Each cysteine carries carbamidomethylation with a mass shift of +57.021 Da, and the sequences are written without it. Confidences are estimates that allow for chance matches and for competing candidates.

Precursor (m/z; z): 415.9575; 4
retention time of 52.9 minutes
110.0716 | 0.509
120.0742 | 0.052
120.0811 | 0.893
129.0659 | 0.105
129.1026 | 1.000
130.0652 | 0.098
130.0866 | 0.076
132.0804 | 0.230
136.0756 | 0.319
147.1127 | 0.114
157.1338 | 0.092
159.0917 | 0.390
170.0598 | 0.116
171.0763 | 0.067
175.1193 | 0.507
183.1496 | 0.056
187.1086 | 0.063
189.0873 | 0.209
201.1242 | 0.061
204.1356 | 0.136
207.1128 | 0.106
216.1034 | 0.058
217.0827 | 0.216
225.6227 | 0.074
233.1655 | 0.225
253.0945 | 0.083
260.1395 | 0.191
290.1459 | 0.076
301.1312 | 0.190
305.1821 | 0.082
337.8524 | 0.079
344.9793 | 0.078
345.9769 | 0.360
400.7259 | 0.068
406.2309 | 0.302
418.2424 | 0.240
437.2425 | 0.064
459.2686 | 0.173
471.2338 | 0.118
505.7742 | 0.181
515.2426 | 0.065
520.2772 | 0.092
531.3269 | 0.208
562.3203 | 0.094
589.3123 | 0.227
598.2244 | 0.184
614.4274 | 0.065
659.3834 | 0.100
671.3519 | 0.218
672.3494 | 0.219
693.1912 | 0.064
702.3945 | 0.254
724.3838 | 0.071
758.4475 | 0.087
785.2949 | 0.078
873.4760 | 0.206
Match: TWESFHDVQLKDR
Chance of being right: 0.99
Mods: none; Elemental formula: C74H109N21O23; Matched intensity: 35%; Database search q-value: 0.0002; Precursor neutral mass: 1659.801 Da
Ion assignments:
110.0716	H immonium
120.0811	F immonium
159.0917	W immonium
175.1193	y1
260.1395	a2
290.1459	y2
418.2424	y3
437.2425	y7²⁺
505.7742	y8²⁺
531.3269	y4
659.3834	y5
758.4475	y6
873.4760	y7
Likely also present: YHLGLTGVTTGK [z=3] - y1 147.1127, y2 204.1356, b2 301.1312, y3 305.1821, y4 406.2309, b4 471.2338, y6 562.3203

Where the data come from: The sample derives from Solanum lycopersicum. Sample details: strain: Micro-Tom; material: stamens from 10 mm floral buds. The protein sample was treated with trypsin for digestion. The mass spectrometer used for acquisition was Q Exactive.